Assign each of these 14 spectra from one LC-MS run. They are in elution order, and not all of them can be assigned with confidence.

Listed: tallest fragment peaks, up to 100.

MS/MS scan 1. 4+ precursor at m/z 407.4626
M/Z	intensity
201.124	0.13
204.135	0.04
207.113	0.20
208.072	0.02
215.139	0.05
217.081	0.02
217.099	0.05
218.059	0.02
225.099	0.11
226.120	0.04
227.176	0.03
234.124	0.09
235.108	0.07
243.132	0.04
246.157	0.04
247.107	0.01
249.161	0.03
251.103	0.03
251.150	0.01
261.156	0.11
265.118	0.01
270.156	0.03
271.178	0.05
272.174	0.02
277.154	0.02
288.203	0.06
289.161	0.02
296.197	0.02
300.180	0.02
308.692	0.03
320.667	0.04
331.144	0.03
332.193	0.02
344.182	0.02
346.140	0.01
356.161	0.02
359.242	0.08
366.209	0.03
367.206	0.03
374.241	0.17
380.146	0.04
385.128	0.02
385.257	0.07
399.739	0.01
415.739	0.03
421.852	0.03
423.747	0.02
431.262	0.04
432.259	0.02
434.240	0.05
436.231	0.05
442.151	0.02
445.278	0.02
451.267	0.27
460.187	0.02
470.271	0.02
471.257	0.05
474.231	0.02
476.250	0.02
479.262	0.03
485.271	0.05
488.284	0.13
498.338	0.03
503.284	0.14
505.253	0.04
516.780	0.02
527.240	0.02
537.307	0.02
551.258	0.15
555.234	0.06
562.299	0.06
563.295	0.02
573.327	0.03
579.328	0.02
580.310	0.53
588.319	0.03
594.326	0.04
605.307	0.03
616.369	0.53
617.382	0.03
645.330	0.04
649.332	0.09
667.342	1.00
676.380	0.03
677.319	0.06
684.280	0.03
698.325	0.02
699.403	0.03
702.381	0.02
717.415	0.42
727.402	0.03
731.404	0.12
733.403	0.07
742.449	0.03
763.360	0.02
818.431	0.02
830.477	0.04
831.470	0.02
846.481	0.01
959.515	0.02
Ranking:
1. LSHC[+57.0215]GLEVDKELAR 99%
Elemental formula: C68H115N21O23S
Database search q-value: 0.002
Ions assigned: 488.28: y4 | 201.12: b2 | 731.40: y6 | 359.24: y3 | 555.23: b5 | 471.26: y4-NH3 | 645.33: y11++ | 505.25: y13+++ | 246.16: y2 | 830.48: y7 | 308.69: y5++ | 366.21: y6++ | 415.74: y7++ | 331.14: internal-C[+57.0215]GL | 527.24: a5 | 442.15: internal-SHC[+57.0215]G | 959.52: y8 | 300.18: y5-NH3++ | 470.27: y4-H2O | 385.13: internal-SHC[+57.0215] | 460.19: internal-C[+57.0215]GLE

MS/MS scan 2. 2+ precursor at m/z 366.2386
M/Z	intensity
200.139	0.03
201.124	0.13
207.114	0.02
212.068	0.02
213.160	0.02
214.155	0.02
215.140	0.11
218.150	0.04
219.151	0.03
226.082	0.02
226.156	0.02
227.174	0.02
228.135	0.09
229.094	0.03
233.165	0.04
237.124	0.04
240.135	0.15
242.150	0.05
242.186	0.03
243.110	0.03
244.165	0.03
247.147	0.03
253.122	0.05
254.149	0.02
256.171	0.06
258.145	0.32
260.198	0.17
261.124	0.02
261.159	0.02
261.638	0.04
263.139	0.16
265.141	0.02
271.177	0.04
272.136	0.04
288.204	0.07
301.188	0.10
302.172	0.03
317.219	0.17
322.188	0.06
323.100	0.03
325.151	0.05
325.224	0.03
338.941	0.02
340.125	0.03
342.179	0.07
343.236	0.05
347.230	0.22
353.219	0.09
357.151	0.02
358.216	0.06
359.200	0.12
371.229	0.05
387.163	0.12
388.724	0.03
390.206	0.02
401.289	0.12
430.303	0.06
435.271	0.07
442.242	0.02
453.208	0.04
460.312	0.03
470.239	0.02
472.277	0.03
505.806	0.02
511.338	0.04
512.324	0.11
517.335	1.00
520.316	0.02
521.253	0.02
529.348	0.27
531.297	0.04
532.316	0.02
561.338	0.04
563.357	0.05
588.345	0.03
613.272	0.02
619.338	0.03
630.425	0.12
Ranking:
1. TIGISLK 65%
2. TLSIGLK 5%
Ions assigned, assuming the first: 517.34: y5 | 258.15: internal-GIS | 347.23: y3 | 260.20: y2 | 240.14: internal-GIS-H2O | 630.43: y6 | 215.14: b2 | 371.23: internal-IGIS | 460.31: y4 | 242.19: y2-H2O | 244.17: a3 | 472.28: b5 | 254.15: b3-H2O

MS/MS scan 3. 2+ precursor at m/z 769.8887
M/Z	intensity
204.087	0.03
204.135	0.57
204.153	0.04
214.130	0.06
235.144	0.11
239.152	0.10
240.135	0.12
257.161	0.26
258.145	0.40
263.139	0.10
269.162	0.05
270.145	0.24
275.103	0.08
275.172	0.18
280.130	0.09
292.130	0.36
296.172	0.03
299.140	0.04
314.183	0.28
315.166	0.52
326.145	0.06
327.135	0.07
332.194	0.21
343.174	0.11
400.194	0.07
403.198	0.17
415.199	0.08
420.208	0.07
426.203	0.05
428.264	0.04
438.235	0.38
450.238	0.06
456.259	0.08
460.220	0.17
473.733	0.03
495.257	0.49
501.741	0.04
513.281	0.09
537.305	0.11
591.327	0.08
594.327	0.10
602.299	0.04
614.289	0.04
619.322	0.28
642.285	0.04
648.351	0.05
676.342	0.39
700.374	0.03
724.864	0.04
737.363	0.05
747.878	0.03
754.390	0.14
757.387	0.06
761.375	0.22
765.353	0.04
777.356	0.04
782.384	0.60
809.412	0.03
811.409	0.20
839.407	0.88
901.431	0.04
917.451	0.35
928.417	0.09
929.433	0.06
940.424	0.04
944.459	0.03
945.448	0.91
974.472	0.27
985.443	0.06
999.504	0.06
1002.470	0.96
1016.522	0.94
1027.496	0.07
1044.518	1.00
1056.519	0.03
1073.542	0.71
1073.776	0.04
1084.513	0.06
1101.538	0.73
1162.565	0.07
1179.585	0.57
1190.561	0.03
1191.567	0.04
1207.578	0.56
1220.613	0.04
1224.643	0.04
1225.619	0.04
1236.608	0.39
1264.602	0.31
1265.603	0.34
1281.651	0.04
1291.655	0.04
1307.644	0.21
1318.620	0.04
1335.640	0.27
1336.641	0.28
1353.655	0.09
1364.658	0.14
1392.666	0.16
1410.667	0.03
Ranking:
1. RGEIYYYVYQK[+57.0215] 75%
Ions assigned: 1044.52: b8 | 1016.52: a8 | 945.45: b7 | 782.38: b6 | 1179.59: y8-NH3 | 204.14: y1 | 1207.58: b9 | 315.17: y2-NH3 | 495.26: y3 | 917.45: a7 | 619.32: b5 | 314.18: y2-H2O | 1336.64: b10 iso1 | 1335.64: b10 | 761.38: parent-NH3++ | 1307.64: y9-H2O | 332.19: y2 | 1364.66: y10-H2O | 754.39: a6 | 343.17: b3 | 594.33: y4 | 928.42: b7-NH3 | 456.26: b4 | 591.33: a5 | 1027.50: b8-NH3 | 326.15: b3-NH3 | 214.13: b2 | 757.39: y5 | 426.20: internal-YYV | 1191.57: b9-NH3 iso1 | 428.26: a4 | 602.30: b5-NH3 | 1318.62: b10-NH3 | 765.35: b6-NH3 | 1190.56: b9-NH3

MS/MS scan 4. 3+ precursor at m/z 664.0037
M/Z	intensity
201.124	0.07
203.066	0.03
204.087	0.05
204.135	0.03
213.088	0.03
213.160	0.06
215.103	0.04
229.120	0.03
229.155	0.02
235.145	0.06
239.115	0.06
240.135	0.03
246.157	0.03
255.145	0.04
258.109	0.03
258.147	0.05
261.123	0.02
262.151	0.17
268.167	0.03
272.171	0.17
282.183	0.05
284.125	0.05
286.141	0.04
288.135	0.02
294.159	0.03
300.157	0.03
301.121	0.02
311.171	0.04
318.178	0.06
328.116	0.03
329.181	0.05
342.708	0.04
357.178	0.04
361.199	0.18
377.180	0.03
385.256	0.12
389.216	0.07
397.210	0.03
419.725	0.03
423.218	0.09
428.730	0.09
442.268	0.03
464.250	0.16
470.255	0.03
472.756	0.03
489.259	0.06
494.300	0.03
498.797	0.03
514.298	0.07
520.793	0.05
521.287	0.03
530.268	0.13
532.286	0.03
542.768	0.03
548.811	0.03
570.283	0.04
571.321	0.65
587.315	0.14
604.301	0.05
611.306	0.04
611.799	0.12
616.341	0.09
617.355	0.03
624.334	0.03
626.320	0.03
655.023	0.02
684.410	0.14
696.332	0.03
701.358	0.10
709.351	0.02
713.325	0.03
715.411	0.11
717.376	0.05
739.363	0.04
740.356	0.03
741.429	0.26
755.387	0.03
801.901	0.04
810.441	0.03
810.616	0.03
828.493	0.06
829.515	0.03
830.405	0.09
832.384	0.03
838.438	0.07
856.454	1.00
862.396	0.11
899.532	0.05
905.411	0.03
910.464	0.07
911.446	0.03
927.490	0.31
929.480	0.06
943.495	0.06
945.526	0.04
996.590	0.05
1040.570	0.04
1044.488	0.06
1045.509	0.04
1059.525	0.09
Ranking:
1. THIHVEQVDVENPIDSR via the M+2 peak 99%
Elemental formula: C84H134N26O30
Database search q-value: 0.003
Ions assigned: 262.15: y2 | 587.32: y5 | 530.27: b9++ | 701.36: y6 | 830.41: y7 | 423.22: b7++ | 1059.53: b9 | 929.48: y8 | 239.12: b2 | 489.26: b4 | 1044.49: y9 | 717.38: b6 | 570.28: y5-NH3 | 377.18: y3 | 294.16: y5++ | 911.45: y8-H2O | 472.76: b8++

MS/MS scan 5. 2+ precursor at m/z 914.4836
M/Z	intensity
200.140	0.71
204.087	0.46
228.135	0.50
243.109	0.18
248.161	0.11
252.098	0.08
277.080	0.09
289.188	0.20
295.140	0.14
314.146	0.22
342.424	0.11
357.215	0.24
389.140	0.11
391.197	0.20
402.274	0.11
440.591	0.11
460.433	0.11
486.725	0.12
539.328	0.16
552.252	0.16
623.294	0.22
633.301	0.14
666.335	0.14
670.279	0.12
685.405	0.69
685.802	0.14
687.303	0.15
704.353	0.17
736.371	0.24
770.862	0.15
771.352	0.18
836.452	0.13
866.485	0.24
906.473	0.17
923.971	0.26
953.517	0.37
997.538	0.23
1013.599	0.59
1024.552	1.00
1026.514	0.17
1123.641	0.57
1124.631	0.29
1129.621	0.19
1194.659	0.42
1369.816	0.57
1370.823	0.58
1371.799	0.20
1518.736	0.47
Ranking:
1. NIYNQAVASGAGAAHIAAK via the M+1 peak 99%
Elemental formula: C79H127N25O25
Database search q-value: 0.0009
Ions assigned: 1024.55: y12 | 200.14: a2 | 228.14: b2 | 1194.66: y14 | 953.52: y11 | 866.49: y10 | 314.15: internal-NQA | 391.20: b3 | 289.19: y3 | 704.35: b15-H2O++ | 539.33: y5 | 687.30: b6-NH3 | 633.30: b5 | 402.27: y4

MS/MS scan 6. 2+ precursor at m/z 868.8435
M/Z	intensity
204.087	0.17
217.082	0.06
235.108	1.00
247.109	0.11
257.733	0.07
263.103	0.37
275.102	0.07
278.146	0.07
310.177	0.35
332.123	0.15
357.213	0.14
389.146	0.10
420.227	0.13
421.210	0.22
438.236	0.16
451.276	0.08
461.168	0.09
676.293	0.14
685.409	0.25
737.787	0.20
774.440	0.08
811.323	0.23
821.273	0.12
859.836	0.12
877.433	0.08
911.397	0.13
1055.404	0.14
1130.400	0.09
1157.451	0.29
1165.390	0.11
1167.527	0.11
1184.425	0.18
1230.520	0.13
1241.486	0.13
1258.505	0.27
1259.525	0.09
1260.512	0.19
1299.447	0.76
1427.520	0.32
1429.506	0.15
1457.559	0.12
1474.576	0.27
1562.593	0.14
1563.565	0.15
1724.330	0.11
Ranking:
1. DFSETSC[+57.0215]AYTDQYK and a sodium ion in place of a proton (+21.982 Da), position not fixed by the fragments 90%
Ions assigned: 235.11: a2 | 1299.45: b11 | 263.10: b2 | 310.18: y2 | 1157.45: y9 | 1258.51: y10 | 1474.58: y12 | 811.32: y13++ | 421.21: y3-NH3 | 737.79: y12++ | 438.24: y3 | 332.12: b3-H2O | 676.29: y5 | 1241.49: y10-NH3 | 420.23: y3-H2O | 1457.56: y12-NH3 | 859.84: parent-H2O++ | 461.17: b4-H2O | 217.08: internal-SE

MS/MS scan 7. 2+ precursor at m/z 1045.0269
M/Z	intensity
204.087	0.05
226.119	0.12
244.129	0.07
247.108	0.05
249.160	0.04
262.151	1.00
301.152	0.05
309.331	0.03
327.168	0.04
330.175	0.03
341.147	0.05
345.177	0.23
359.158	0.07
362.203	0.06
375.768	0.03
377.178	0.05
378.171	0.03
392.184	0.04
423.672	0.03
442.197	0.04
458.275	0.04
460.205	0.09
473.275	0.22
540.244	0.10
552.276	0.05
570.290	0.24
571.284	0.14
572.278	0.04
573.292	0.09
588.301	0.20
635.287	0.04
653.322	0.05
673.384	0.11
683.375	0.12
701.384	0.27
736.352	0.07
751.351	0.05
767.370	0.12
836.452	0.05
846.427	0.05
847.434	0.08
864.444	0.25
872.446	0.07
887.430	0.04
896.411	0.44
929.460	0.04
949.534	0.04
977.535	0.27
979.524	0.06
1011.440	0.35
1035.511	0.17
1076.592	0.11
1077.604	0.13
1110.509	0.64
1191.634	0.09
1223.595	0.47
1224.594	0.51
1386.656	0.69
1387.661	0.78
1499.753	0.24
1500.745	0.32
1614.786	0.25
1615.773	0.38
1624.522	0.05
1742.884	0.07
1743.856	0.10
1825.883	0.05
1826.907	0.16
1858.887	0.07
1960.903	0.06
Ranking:
1. KTDKDIYIVDENIYDSR via the M+2 peak 99%
Elemental formula: C91H143N23O33
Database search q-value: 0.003
Ions assigned: 262.15: y2 | 1387.66: y11 iso1 | 1386.66: y11 | 1110.51: y9 | 1224.59: y10 iso1 | 1223.60: y10 | 896.41: y7 | 1011.44: y8 | 1500.75: y12 iso1 | 701.38: b6 | 977.54: b8 | 1614.79: y13 | 864.44: b7 | 1499.75: y12 | 570.29: b5-H2O | 345.18: b3 | 473.28: b4 | 588.30: b5 | 1035.51: parent-NH3++ | 1077.60: b9 iso1 | 767.37: y6 | 683.38: b6-H2O | 1076.59: b9 | 540.24: y4 | 1191.63: b10 | 460.21: internal-TDKD | 847.43: b7-NH3 | 1742.88: y14 | 359.16: internal-DKD | 244.13: internal-DK | 836.45: a7 | 377.18: y3 | 1825.88: b15 | 846.43: b7-H2O | 653.32: y5 | 949.53: a8 | 929.46: y15++ | 327.17: b3-H2O | 392.18: internal-DIY

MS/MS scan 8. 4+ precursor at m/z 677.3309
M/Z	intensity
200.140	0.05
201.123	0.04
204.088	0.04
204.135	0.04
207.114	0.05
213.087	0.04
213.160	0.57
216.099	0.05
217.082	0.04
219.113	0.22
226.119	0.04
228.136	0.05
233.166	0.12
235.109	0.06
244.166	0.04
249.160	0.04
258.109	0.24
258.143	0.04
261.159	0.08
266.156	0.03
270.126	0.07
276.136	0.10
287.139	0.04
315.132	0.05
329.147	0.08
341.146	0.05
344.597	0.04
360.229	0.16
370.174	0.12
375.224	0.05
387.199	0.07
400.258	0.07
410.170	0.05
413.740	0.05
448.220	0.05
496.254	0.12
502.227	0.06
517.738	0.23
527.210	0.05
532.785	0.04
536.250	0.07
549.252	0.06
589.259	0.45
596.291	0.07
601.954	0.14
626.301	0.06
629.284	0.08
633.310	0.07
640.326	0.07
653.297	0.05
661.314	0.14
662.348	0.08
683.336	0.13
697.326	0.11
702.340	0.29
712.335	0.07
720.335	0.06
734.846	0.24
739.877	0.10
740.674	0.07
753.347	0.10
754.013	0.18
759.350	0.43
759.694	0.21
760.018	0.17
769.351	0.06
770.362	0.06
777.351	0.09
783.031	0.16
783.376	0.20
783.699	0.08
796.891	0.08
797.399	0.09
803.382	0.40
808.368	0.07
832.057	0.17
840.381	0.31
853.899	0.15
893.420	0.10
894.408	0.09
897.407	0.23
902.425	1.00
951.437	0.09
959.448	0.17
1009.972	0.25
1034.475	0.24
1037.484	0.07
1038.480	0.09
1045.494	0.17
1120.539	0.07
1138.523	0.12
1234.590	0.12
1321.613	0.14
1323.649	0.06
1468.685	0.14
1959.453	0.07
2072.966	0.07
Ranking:
1. VLFAGEATNPTHFSTVHGASE[+57.0215]TGYR 60%
2. VLFAGEATNPTHFSTVH[+57.0215]GASETGYR 10%
Ions assigned, assuming the first: 902.43: y16++ | 213.16: b2 | 759.35: y21+++ | 803.38: y14++ | 840.38: y7 | 1009.97: y18++ | 734.85: y13++ | 1034.48: y9 | 258.11: internal-AGE | 517.74: y9++ | 897.41: y8 | 219.11: internal-FA | 1045.49: y19++ | 832.06: y23+++ | 959.45: y17++ | 360.23: b3 | 783.03: y22+++ | 853.90: y15++ | 601.95: y16+++ | 661.31: y12++ | 1321.61: y12 | 1468.69: y13 | 496.25: y4 | 233.17: internal-LF-CO | 1234.59: y11 | 1138.52: y21++ | 697.33: y19+++ | 893.42: y16-H2O++ | 276.14: internal-FAG | 261.16: internal-LF | 329.15: internal-AGEA | 2072.97: y19-NH3 | 235.11: internal-FS | 769.35: y6 | 216.10: internal-TN | 207.11: internal-FS-CO | 201.12: internal-TV

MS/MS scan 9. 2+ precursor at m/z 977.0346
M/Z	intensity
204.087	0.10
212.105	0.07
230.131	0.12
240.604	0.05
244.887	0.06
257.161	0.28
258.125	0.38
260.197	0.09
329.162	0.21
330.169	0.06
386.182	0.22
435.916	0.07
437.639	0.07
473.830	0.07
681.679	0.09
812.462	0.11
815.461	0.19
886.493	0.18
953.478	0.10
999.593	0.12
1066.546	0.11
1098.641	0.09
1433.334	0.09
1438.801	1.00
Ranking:
1. AWAGKPENVLAGQQELLK via the M+1 peak 99%
Elemental formula: C88H142N24O26
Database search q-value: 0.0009
Ions assigned: 1438.80: y13 | 258.13: b2 | 257.16: internal-AGK | 386.18: b4 | 329.16: b3 | 815.46: y7 | 886.49: y8 | 230.13: a2 | 999.59: y9 | 812.46: y15++ | 953.48: b9 | 1098.64: y10 | 260.20: y2

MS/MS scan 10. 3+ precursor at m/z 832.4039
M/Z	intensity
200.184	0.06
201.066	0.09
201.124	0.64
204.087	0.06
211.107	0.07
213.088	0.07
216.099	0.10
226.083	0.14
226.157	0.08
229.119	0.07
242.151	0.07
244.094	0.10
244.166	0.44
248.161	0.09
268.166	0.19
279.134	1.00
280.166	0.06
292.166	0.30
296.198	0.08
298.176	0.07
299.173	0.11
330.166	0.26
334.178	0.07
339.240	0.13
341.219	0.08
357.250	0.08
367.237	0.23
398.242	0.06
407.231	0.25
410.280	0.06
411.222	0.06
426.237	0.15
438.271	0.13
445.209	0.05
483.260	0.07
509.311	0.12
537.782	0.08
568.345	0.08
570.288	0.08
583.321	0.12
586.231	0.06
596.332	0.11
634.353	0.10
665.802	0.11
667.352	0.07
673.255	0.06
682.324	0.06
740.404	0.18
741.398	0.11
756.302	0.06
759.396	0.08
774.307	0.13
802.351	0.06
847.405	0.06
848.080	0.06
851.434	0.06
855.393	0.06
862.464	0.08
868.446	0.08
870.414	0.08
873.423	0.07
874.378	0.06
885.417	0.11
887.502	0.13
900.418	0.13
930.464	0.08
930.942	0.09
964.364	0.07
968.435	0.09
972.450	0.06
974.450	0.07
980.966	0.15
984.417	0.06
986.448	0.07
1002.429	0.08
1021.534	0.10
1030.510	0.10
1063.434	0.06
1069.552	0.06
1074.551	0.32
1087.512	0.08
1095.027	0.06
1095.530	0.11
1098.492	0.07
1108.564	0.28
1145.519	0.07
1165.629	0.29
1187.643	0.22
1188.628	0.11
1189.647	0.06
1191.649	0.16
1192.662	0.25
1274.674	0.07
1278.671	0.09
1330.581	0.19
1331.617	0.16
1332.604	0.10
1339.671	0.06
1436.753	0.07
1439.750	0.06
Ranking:
1. APVVAANM[+15.9949]DTTNEPSLQGLYKPY 90%
Elemental formula: C110H171N27O37S
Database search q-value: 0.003
Ions assigned: 279.13: y2 | 1165.63: y10 | 407.23: y3 | 367.24: b4 | 268.17: b3 | 1330.58: b13 | 740.40: y6 | 426.24: internal-PSLQ | 438.27: b5 | 339.24: a4 | 583.32: y10++ | 509.31: b6 | 885.42: b9 | 299.17: internal-LQG | 968.44: b10-H2O | 570.29: y4 | 1087.51: b11 | 868.45: y7 | 296.20: internal-PVV | 341.22: internal-VVAA | 334.18: internal-GLY | 986.45: b10 | 242.15: internal-VAA | 483.26: internal-PSLQG | 298.18: internal-PSL | 410.28: a5 | 280.17: internal-PSL-H2O | 851.43: y7-NH3

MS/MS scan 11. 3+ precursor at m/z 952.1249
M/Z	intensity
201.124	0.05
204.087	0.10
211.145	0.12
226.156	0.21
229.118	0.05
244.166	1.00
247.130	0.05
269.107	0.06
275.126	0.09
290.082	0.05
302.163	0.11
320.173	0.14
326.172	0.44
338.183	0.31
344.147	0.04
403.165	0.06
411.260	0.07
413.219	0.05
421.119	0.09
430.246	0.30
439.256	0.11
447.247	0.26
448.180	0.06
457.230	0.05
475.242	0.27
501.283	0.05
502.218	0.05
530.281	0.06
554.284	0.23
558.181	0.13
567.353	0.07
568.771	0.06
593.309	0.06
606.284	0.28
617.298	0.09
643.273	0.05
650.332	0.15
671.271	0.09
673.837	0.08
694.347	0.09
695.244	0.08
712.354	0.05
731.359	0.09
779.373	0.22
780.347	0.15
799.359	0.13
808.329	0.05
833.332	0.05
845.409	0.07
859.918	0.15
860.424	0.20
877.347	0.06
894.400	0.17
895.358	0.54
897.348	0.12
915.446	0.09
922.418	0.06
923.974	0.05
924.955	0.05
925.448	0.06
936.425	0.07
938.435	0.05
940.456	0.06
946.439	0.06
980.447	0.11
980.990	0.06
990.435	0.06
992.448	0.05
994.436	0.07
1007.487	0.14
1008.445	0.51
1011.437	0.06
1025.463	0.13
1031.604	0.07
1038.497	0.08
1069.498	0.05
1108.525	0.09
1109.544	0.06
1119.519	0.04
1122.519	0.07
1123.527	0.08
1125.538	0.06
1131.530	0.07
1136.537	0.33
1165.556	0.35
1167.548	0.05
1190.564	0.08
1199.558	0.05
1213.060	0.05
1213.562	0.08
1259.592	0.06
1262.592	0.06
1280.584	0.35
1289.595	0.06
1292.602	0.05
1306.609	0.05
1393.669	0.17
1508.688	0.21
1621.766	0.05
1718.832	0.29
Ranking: no reliable match

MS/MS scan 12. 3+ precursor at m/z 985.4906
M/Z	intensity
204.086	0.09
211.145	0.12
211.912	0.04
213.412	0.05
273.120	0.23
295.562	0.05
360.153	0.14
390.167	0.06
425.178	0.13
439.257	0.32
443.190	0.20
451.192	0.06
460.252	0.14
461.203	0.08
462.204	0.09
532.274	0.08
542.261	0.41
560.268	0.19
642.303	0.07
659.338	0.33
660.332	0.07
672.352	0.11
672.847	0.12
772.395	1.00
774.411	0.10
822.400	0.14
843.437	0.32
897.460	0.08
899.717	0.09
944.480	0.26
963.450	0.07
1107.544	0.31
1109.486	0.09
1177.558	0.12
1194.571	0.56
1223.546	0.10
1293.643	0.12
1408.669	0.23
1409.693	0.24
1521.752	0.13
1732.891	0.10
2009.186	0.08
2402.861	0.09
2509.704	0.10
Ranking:
1. [+57.0215]-SQSTVVYSEANPLIDVSYTAPNTPTSR 75%
Ions assigned: 772.40: y7 | 1194.57: y11 | 542.26: b5-H2O | 659.34: b6 | 439.26: internal-PLID | 843.44: y8 | 1107.54: y10 | 944.48: y9 | 273.12: b2 | 1408.67: y13 | 443.19: b4-H2O | 560.27: b5 | 822.40: b7 | 360.15: b3 | 460.25: y4 | 1521.75: y14 | 1293.64: y12 | 211.15: internal-PL | 1177.56: y11-NH3 | 1223.55: b11 | 461.20: b4 | 532.27: a5 | 642.30: b6-NH3

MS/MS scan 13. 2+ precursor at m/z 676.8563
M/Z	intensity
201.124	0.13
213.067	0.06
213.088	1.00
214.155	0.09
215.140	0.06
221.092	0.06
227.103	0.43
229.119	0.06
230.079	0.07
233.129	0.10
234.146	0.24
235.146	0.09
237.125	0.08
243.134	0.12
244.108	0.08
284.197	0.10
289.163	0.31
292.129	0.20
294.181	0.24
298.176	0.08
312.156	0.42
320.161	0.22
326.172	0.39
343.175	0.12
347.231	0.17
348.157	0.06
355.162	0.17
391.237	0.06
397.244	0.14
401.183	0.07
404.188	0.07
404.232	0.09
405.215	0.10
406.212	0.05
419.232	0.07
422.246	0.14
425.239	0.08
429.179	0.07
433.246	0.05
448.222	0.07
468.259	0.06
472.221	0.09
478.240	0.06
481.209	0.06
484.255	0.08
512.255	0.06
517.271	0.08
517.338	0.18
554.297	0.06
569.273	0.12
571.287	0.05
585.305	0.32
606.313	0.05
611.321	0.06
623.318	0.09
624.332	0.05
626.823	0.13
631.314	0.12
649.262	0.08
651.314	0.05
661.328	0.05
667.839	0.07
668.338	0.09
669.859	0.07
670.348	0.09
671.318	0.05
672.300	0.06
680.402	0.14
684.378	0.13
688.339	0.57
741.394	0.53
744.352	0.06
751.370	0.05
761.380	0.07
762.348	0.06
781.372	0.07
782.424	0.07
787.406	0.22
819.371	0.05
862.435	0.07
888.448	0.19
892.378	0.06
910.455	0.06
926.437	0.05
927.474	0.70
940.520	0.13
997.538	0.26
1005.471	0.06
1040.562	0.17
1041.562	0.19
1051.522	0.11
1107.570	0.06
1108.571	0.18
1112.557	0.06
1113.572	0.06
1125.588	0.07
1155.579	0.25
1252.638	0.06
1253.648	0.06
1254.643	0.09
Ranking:
1. VPDIWGVYQFK via the M+1 peak 99%
Elemental formula: C67H94N14O16
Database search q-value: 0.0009
Ions assigned: 927.47: y7 | 741.39: y6 | 312.16: b3 | 326.17: internal-PDI | 585.31: y4 | 1155.58: y9 | 294.18: y2 | 320.16: internal-GVY | 1041.56: y8 iso1 | 1040.56: y8 | 422.25: y3 | 397.24: a4 | 626.82: y10++ | 684.38: y5 | 343.18: internal-WGV | 569.27: internal-PDIWG | 405.22: y3-NH3 | 472.22: internal-DIWG | 668.34: b6 | 404.23: y3-H2O | 1254.64: y10 iso2 | 425.24: b4 | 667.84: parent-NH3++ | 448.22: internal-GVYQ | 1253.65: y10 iso1 | 611.32: b5 | 910.46: y7-NH3 | 1252.64: y10

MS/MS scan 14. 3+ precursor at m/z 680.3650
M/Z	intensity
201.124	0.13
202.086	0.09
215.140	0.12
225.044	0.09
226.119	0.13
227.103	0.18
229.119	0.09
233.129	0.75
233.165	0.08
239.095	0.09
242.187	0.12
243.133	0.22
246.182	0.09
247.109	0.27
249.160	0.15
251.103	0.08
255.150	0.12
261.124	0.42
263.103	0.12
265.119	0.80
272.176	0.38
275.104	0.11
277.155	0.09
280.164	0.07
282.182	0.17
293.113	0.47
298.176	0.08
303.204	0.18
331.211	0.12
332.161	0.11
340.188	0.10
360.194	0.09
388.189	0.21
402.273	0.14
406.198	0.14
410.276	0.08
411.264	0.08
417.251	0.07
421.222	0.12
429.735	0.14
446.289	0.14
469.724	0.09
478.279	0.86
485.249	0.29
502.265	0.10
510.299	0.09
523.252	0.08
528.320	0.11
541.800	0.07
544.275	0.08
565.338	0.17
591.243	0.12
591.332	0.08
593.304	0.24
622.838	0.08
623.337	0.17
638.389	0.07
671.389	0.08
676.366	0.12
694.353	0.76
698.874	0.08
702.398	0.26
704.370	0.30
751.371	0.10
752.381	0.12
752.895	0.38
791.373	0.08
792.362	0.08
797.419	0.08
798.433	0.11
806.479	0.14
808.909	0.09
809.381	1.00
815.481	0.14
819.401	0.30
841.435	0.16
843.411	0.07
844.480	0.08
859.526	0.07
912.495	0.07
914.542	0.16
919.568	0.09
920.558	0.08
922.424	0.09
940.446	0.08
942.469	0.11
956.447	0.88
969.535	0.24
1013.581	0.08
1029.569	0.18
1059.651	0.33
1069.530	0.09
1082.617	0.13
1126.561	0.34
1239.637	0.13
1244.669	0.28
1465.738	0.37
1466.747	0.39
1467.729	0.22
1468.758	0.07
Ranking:
1. YPALKPELGLFDTDFGVR via the M+1 peak 99%
Elemental formula: C96H144N22O27
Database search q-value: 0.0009
Ions assigned: 809.38: y7 | 956.45: y8 | 478.28: y4 | 694.35: y6 | 233.13: a2 | 261.12: b2 | 1466.75: y13 iso1 | 1465.74: y13 | 1126.56: y10 | 969.54: b9 | 593.30: y5 | 282.18: internal-PAL | 1082.62: b10 | 1239.64: y11 | 331.21: y3 | 332.16: b3 | 340.19: internal-PEL | 1069.53: y9 | 469.72: y8-H2O++ | 410.28: internal-PALK | 791.37: y7-H2O | 797.42: y14++ | 792.36: y7-NH3

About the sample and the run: Organism(s): Galleria mellonella. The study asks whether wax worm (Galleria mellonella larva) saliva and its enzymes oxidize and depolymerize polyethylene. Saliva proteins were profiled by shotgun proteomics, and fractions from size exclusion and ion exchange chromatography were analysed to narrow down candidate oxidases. Recorded for this sample: material: saliva; time: larva; medium: beeswax. Proteolysis: trypsin. MS instrument: Q Exactive HF.